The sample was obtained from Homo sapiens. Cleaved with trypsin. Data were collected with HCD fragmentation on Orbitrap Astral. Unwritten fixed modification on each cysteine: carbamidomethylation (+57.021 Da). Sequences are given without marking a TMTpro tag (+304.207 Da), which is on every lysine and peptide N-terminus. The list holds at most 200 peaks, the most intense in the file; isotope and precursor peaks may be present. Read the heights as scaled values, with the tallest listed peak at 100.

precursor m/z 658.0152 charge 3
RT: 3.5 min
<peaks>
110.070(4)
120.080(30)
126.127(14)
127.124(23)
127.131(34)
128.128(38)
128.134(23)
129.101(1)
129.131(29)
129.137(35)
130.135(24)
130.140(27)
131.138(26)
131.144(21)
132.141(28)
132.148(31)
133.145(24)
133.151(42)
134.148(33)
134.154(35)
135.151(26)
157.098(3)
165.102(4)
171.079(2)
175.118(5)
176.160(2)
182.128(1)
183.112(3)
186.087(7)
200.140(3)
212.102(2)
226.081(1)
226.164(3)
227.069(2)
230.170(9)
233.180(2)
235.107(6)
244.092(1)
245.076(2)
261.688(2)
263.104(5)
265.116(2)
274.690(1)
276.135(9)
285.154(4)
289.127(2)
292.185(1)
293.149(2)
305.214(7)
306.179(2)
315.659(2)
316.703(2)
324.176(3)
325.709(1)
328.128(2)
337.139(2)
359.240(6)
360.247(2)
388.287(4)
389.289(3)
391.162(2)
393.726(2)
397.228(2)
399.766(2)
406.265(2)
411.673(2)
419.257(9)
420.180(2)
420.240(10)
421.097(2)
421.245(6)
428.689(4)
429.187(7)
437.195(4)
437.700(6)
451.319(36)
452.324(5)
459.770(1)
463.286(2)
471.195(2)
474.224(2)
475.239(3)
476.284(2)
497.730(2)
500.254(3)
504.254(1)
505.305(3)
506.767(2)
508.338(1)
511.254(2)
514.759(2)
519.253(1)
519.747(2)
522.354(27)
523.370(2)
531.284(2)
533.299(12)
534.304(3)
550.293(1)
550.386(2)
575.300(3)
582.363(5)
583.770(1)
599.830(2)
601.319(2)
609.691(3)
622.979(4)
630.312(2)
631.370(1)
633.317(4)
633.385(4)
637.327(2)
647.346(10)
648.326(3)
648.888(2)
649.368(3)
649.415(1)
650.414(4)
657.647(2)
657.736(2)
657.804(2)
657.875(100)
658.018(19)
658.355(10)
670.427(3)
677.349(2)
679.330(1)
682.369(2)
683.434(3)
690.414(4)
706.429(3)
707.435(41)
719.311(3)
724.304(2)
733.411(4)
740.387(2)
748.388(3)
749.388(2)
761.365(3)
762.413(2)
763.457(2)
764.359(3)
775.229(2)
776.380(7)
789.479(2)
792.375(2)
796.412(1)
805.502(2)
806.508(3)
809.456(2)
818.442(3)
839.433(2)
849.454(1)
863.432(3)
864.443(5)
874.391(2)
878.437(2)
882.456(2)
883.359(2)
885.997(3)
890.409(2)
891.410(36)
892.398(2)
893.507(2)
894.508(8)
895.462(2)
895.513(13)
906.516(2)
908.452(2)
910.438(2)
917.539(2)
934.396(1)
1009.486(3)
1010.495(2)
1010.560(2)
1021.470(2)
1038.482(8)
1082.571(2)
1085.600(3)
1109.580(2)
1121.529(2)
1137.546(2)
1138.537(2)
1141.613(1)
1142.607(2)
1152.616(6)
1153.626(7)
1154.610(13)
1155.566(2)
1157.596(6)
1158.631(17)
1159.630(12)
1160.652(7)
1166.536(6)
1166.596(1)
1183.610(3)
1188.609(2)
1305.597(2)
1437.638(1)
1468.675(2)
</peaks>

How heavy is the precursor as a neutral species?
1971.024 Da. Working: subtract the proton mass 1.00728 from the m/z, then multiply by 3.

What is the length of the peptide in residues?
12 residues.

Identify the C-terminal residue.
Lysine, i.e. K.

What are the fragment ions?
reporter (133.151), y(4) (707.435), reporter (128.128), y(1) (451.319), b(5) (891.410), reporter (129.137), reporter (134.154), reporter (127.131), reporter (134.148), reporter (132.148), immonium F (120.080), reporter (129.131), reporter (132.141), y(2) (522.354), reporter (130.140), reporter (131.138), reporter (135.151), reporter (133.145), reporter (130.135), reporter (127.124), reporter (128.134), reporter (131.144), precursor^3 (658.018), reporter (126.127), b(2) (533.299), precursor^3 13C (658.355), b(3) (647.346), internal FQ (276.135), b(1) (419.257), b(6) (1038.482), b(4) (776.380), tag ion (305.214), internal GQ (186.087), internal DF-CO (235.107), b(7) (1166.536), internal DF (263.104), y(1) 13C (452.324), y(3) (650.414), internal QVG (285.154), y(3)-NH3 (633.385), y(4)-NH3 (690.414), internal VG (157.098), b(2) 13C (534.304), y(1)^2 (226.164), a(2) (505.305), y(5) (806.508), a(4) (748.388), b(5)-NH3 (874.391), internal DFQ (391.162), internal ED (245.076), y(5)-NH3 (789.479), a(7) (1138.537), y(6)-NH3 (917.539), a(4) 13C (749.388), b(3)-NH3 (630.312), b(9)-NH3 (1305.597), internal NE (244.092), internal NE-H2O (226.081), internal VG-CO (129.101), y(3)^2 (325.709)

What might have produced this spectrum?
NNNEDFQVGQAK
Conf.: 0.99